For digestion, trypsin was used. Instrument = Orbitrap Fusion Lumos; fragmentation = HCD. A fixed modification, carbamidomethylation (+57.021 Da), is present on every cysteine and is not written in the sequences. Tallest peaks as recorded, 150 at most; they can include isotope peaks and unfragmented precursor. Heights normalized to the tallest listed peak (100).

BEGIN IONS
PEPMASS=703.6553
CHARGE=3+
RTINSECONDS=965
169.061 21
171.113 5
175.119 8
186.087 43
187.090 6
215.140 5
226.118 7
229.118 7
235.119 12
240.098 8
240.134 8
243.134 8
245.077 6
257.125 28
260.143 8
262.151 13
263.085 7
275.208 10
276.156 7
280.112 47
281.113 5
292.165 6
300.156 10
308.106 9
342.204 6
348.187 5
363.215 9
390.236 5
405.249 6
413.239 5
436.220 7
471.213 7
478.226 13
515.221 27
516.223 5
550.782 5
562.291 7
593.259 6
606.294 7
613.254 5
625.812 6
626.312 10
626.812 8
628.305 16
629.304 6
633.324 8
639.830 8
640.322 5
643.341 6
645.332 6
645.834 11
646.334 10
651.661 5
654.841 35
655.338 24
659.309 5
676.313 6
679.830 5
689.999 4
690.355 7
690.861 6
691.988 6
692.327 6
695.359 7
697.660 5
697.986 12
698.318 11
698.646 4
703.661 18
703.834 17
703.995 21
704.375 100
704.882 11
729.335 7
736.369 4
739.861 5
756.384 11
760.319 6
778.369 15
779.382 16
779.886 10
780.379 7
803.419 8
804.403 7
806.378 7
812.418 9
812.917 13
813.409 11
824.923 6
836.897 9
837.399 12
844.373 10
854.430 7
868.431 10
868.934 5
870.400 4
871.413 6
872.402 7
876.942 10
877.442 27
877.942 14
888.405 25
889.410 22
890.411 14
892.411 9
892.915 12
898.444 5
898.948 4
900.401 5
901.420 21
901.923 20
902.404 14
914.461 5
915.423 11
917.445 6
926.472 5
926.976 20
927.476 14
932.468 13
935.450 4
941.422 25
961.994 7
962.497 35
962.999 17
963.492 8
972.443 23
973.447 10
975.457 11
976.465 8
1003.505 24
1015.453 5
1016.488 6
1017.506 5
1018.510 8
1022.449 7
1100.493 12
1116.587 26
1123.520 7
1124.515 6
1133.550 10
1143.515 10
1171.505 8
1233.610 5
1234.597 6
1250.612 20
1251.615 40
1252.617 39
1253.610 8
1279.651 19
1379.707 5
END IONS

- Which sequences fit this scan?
  CFEDSLEQKGHGKDSESR, probability 90%

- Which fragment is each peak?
  y1 (175.119); y2 (262.151); a2 (280.112); a2 isotope (281.113); b2 (308.106); y4 (478.226); y10^2 (550.782); y5 (593.259); y11-NH3^2 (606.294); y7 (778.369); y14^2 (779.382); y14^2 isotope (779.886); y15^2 (836.897); y15^2 isotope (837.399); y16-H2O^2 (892.411); y16-NH3^2 (892.915); y16^2 (901.420); y16^2 isotope (901.923); y8 (915.423); y9 (972.443); y9 isotope (973.447)

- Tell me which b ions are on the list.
  b2.

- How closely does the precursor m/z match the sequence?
  The expected m/z is 703.6482, making the error +10.0 ppm.

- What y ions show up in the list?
  y1, y2, y4, y5, y7, y8, y9, y10, y14, y15 and y16.